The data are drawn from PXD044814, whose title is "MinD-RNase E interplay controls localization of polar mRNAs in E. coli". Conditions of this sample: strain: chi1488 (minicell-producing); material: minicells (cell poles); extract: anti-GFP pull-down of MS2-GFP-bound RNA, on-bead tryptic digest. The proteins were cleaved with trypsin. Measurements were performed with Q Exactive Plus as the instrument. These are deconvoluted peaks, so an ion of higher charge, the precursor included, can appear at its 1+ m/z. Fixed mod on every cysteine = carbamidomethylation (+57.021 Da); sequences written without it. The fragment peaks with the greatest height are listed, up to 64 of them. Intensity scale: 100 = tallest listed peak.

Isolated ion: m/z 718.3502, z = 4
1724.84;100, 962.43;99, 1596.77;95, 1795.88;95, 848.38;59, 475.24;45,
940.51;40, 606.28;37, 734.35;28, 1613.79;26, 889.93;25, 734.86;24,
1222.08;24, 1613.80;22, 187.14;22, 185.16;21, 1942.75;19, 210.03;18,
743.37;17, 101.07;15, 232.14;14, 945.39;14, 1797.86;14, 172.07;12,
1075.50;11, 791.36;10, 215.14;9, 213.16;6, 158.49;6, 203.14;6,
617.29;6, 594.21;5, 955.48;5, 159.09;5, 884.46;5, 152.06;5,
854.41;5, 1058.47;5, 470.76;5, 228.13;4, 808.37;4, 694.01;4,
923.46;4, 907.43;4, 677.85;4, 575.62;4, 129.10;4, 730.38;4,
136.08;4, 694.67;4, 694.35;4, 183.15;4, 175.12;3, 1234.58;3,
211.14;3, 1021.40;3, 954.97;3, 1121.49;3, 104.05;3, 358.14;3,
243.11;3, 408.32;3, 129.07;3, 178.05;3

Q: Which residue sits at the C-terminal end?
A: R, that is, arginine.

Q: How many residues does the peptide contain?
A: 28 residues in total.

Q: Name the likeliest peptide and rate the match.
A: NGADFGKLAIAHSADQQALNGGQMGWGR
Estimated confidence: confident

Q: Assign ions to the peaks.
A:
175.12  y1
232.14  y2
475.24  y4
606.28  y5
734.35  y6
791.36  y7
848.38  y8
962.43  y9
1075.50  y10
172.07  b2
243.11  b3
358.14  b4
734.86  b15++
1596.77  b16
1724.84  b17
575.62  b17+++
1795.88  b18
954.97  b19++
694.01  b21+++
945.39  y9-NH3
1058.47  y10-NH3
854.41  b17-NH3++
889.93  b18-NH3++
129.07  int GA
228.13  int LN
101.07  immonium Q
104.05  immonium M
159.09  immonium W